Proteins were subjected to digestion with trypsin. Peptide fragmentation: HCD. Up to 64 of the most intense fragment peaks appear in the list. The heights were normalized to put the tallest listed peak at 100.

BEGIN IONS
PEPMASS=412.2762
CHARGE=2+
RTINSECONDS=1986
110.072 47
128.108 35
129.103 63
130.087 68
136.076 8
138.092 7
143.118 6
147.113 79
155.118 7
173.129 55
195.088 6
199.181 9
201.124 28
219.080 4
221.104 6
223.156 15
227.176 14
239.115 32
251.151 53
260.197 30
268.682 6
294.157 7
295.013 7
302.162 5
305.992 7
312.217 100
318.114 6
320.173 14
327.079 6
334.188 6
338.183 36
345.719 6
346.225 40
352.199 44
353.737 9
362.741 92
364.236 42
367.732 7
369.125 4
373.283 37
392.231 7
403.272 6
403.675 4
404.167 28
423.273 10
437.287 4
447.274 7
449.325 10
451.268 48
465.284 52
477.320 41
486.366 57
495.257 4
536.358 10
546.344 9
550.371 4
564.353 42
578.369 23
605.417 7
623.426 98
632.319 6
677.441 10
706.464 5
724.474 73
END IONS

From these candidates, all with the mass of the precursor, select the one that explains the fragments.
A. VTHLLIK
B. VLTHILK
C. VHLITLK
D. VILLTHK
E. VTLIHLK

Answer A: VTHLLIK. Count the b and y ions that match: 13 for A, 8 for B, 6 for C, 4 for D and 9 for E.

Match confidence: 0.85
Alternatives: VTHLLLK 0.15
Identified fragments (best match): y1 (147.113), y2 (260.197), y3 (373.283), y4 (486.366), y5 (623.426), y5²⁺ (312.217), y6 (724.474), y6²⁺ (362.741), b2 (201.124), b3 (338.183), b4 (451.268), b5 (564.353), b6 (677.441), y1-H2O (129.103), y1-NH3 (130.087), y6-H2O (706.464), y6-H2O²⁺ (353.737), b3-H2O (320.173), b5-H2O (546.344), a2 (173.129), a4 (423.273), a5 (536.358), prec-H2O²⁺ (403.272), internal LL-CO (199.181), internal TH-H2O (221.104), internal HL-CO (223.156), internal LL (227.176), internal TH (239.115), internal HL (251.151), internal THL-H2O (334.188), internal THL (352.199), internal HLL (364.236), internal THLL (465.284), internal HLLI (477.320), imm H (110.072)